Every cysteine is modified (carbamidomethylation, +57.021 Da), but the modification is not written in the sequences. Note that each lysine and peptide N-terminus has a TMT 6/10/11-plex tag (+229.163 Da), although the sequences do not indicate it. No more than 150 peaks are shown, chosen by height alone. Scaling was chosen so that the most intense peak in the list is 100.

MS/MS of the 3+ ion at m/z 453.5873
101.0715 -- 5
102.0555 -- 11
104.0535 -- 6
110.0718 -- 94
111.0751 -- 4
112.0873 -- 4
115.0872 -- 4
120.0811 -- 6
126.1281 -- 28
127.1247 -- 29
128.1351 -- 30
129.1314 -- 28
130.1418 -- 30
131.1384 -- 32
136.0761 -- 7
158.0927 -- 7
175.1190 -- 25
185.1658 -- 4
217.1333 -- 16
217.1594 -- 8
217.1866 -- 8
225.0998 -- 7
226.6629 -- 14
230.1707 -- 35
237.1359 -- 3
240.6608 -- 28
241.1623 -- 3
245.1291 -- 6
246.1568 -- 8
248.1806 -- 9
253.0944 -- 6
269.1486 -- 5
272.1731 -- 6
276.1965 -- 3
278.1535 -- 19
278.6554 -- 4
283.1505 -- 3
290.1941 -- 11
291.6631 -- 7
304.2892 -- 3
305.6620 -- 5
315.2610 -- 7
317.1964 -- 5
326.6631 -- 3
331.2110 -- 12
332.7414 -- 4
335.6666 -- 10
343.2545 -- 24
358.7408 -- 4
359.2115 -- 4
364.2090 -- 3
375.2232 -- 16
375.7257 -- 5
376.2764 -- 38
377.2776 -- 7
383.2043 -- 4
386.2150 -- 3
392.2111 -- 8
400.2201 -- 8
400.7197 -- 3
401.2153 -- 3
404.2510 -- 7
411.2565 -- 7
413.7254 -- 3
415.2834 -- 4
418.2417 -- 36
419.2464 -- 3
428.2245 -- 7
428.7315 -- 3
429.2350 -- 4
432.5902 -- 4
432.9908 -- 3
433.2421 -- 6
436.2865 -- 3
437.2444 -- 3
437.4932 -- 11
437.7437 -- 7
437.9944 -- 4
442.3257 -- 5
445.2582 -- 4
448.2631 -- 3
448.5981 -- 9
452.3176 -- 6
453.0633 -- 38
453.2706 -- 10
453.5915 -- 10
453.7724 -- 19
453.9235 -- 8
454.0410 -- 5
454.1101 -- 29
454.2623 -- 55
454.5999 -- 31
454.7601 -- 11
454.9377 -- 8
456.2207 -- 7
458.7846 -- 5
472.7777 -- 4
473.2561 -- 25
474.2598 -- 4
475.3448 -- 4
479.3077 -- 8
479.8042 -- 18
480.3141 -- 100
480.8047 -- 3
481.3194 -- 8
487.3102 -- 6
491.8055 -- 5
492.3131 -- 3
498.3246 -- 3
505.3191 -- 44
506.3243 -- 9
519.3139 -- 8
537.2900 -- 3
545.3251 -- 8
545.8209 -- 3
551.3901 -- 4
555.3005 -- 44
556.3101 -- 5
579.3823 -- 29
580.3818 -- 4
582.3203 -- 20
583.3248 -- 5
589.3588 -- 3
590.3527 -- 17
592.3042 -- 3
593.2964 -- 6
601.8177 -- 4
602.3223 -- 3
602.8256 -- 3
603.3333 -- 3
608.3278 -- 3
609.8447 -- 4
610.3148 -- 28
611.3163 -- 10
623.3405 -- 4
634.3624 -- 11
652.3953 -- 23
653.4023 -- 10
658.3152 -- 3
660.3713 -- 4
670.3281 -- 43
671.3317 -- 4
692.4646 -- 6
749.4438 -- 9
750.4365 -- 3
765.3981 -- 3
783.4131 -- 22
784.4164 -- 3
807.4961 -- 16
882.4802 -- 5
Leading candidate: ENHPFEK [0.99]
Formula: C56[13C]8H97N13[15N]2O17
Calculated mass: 1357.7396 Da
Precursor mass error: +0.3 ppm
Intensity explained: 34%
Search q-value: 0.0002
Measured neutral mass: 1357.740 Da
Order taken from the database: none
Marked peaks: 110.0718 -> imm H | 505.3191 -> y2 | 376.2764 -> y1 | 230.1707 -> cleaved tag | 131.1384 -> reporter ion | 128.1351 -> reporter ion | 130.1418 -> reporter ion | 127.1247 -> reporter ion | 126.1281 -> reporter ion | 610.3148 -> b3 | 129.1314 -> reporter ion | 473.2561 -> b2 | 652.3953 -> y3 | 582.3203 -> a3 | 375.2232 -> y4^2+ | 102.0555 -> imm E | 611.3163 -> b3 isotope | 653.4023 -> y3 isotope | 749.4438 -> y4 | 506.3243 -> y2 isotope | 377.2776 -> y1 isotope | 487.3102 -> y2-H2O | 593.2964 -> b3-NH3 | 120.0811 -> imm F | 583.3248 -> a3 isotope | 375.7257 -> y4^2+ isotope | 305.6620 -> b3^2+ | 474.2598 -> b2 isotope | 111.0751 -> imm H isotope | 445.2582 -> a2 | 359.2115 -> b1 | 592.3042 -> b3-H2O

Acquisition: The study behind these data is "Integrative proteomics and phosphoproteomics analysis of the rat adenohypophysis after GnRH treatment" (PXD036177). Sample origin: Rattus norvegicus. The sample: material: adenohypophysis; multiplexed conditions: negative control and GnRH (gonadorelin) treated. Enzyme used for proteolysis: trypsin. The fragmentation method was HCD, and the measurements were made on Q Exactive HF.